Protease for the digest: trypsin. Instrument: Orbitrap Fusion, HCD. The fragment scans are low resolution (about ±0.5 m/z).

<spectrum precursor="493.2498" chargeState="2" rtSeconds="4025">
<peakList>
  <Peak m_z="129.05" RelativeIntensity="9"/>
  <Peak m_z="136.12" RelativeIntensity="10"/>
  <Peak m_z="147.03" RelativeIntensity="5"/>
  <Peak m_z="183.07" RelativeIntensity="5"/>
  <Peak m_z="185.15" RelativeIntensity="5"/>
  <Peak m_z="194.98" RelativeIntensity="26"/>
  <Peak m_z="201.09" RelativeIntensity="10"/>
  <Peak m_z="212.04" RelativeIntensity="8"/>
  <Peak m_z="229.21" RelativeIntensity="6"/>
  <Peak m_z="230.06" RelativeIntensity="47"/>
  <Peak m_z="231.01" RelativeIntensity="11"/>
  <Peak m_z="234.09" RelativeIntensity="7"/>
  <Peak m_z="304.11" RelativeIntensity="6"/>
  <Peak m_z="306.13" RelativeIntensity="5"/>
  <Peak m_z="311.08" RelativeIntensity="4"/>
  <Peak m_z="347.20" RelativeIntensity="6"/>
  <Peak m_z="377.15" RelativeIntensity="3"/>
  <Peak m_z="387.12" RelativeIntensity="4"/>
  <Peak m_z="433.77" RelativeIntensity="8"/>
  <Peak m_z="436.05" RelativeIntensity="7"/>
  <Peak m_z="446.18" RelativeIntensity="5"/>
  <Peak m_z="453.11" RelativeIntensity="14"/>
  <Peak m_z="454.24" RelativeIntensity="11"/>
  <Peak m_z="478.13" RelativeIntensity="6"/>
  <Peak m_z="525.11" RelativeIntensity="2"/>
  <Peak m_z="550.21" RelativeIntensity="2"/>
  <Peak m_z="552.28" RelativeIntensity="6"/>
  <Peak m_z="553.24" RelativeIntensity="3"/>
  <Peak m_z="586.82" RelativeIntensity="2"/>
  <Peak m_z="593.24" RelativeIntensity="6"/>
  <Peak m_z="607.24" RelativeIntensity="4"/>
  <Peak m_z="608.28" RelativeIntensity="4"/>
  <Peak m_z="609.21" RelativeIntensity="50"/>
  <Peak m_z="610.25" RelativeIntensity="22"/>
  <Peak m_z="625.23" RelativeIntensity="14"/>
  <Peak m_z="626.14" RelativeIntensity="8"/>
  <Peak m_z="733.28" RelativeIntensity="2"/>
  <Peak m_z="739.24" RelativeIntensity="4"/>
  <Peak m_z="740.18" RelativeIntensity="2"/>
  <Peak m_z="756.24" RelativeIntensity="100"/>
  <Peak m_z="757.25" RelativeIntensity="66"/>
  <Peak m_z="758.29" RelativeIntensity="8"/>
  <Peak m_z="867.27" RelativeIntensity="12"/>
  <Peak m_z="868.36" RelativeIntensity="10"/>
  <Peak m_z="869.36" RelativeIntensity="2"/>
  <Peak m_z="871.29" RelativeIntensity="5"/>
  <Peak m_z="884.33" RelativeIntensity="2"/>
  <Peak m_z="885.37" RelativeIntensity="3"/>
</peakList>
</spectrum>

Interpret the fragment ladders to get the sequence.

The precursor, m/z 493.2498 with charge state 2+, has neutral mass 984.485 Da.

y ladder, read from the C-terminal end, beginning with water plus a proton (19.018):
y2 306.13: +287.11 = possibly M + R, or T + W (order not shown)
y3 453.11: +146.98 = F
y4 552.28: +99.17 = V
y5 609.21: +56.93 = G
y6 756.24: +147.03 = F
y7 884.33: +128.09 = K/Q
Spacing between the final y ion and MH+: 101.16 = T

b fragments, read from the N-terminus, starting with one proton (1.007):
b2 230.06: +229.05 = possibly D + N, or K/Q + T (order not shown)
b3 377.15: +147.09 = F

What the steps support is T(K/Q)FGVF(287.11 Da); they leave the rest open.

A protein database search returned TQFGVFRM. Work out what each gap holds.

287.11: RM, 287.142 by calculation
Whole peptide: calculated 984.485 Da, measured 984.485.

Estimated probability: 0.99
Assignments:
  756.24 y6+
  609.21 y5+
  230.06 b2+
  610.25 y5+ iso1
  453.11 y3+
  867.27 y7-NH3+
  212.04 b2-H2O+
  436.05 y3-NH3+
  552.28 y4+
  306.13 y2+
  739.24 y6-NH3+
  377.15 b3+
  740.18 y6-NH3+ iso1
  884.33 y7+